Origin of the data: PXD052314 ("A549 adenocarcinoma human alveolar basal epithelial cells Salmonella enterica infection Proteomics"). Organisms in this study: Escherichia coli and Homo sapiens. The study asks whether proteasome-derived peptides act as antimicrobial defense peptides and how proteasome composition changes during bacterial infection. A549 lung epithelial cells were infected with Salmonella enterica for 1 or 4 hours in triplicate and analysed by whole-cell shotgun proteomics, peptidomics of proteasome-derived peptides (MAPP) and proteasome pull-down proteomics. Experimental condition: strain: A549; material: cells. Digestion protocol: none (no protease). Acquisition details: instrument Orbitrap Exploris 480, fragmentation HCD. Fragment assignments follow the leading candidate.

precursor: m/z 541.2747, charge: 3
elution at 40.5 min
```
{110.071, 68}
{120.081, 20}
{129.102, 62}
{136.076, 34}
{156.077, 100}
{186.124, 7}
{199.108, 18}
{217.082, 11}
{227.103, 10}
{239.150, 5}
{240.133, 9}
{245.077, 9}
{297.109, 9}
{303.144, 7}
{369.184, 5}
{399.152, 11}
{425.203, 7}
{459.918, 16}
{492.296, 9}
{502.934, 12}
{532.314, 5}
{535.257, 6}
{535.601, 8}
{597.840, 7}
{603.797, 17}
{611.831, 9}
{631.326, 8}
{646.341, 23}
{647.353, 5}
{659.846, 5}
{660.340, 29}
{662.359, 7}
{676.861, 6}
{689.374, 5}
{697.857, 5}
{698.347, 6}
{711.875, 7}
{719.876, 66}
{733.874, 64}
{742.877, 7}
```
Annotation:
mz,ion
110.071,Imm-H
120.081,Imm-F
136.076,Imm-Y
156.077,y1
217.082,a2
245.077,b2
303.144,y2
459.918,y11^3
502.934,y12^3
535.601,p-NH3^3
603.797,b10^2
631.326,y10-NH3^2
660.340,b11^2
689.374,y11^2
733.874,b12^2
Proposed peptides: {"DEVRTGTYRQLFH": "90%"}
Mods: none; Error: +0.9 ppm; Order not shown by the fragments: V3-Q10